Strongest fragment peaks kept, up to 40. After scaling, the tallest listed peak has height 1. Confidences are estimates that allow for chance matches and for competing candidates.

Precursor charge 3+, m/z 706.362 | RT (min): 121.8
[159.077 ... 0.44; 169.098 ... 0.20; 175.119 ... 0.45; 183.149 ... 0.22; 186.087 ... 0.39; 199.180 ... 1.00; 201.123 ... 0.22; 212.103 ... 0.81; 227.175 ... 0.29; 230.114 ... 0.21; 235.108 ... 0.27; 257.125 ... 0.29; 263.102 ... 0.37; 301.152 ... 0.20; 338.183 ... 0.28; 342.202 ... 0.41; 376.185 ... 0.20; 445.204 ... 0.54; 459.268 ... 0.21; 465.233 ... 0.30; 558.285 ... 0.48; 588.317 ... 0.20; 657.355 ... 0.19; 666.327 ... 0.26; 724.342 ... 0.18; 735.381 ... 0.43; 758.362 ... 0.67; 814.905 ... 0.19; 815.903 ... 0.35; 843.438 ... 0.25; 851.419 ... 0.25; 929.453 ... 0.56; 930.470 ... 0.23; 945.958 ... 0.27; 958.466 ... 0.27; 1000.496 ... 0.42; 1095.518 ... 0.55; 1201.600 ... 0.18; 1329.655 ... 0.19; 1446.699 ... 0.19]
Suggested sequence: LIDFLGEESLAH[Carbamidomethyl]FEGVQR [90%]
PTMs: carbamidomethylation on H12 | Intensity explained: 47% | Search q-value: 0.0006 | Organism: Cupriavidus metallidurans
Interpreted peaks: {"y1+ +R": 175.119, "y4+ +GVQ": 459.268, "y6+ +FE": 735.381, "y7+ +H[Carbamidomethyl]": 929.453, "y7++": 465.233, "y8+ +A": 1000.496, "y11+ +ESL": 1329.655, "y13++ +GE": 758.362, "y14++ +L": 814.905, "y16++ +DF": 945.958, "b2+ +LI": 227.175, "b3+ +D": 342.202, "a2+": 199.180, "internal SL": 201.123, "internal DF-CO": 235.108, "internal DF": 263.102, "internal IDF": 376.185}

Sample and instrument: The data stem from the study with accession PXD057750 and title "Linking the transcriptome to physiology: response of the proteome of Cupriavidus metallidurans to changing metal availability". The sample under study is from Cupriavidus metallidurans CH34. Experimental condition: medium: Tris-buffered mineral salt medium with sodium gluconate. Cleaved with trypsin. The fragmentation method was HCD, and the measurements were made on Orbitrap Exploris 480.